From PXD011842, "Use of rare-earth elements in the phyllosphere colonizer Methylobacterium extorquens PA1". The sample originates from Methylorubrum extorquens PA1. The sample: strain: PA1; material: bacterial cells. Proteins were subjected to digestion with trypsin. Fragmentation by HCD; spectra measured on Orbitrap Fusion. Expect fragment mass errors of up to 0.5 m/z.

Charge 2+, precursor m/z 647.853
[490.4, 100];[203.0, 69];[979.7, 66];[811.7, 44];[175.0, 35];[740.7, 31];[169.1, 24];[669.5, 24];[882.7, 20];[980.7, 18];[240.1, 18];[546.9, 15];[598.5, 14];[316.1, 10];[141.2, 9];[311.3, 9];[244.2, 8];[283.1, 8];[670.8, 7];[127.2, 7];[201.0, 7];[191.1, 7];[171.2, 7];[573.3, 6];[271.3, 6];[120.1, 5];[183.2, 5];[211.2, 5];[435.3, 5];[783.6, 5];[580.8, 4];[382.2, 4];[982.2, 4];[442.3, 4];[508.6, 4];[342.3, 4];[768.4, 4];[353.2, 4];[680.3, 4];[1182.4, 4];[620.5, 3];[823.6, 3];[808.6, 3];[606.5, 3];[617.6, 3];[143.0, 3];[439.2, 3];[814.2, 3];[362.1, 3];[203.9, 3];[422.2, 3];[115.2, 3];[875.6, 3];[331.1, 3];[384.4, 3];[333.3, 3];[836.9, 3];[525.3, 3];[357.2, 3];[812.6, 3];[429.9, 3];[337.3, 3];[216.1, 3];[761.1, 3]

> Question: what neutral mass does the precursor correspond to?
1293.691 Da, where the mass equals 2 times (m/z − 1.00728).

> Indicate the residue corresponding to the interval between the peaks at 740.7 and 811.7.
Between the peaks lies a gap of 71.0, matching alanine (A), for which the residue mass is 71.0.

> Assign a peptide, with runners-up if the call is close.
- AMLPAAAAYFLR (prob. 99%)

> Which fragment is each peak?
435.3,y3
598.5,y4
669.5,y5
740.7,y6
811.7,y7
882.7,y8
979.7,y9
490.4,y9^2
546.9,y10^2
203.0,b2
316.1,b3
271.3,y2-NH3
175.0,y1 or a2
120.1,imm F
812.6,y7+i
980.7,y9+i

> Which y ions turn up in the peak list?
y3, y4, y5, y6, y7, y8, y9 and y10.

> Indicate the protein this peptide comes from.
Malonyl-CoA decarboxylase (KEC54_27010, A0AAX3WGS2), residues 365 to 376; it is shared, with other genes numbering 1.

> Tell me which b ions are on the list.
b2 and b3.

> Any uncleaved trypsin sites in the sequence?
None.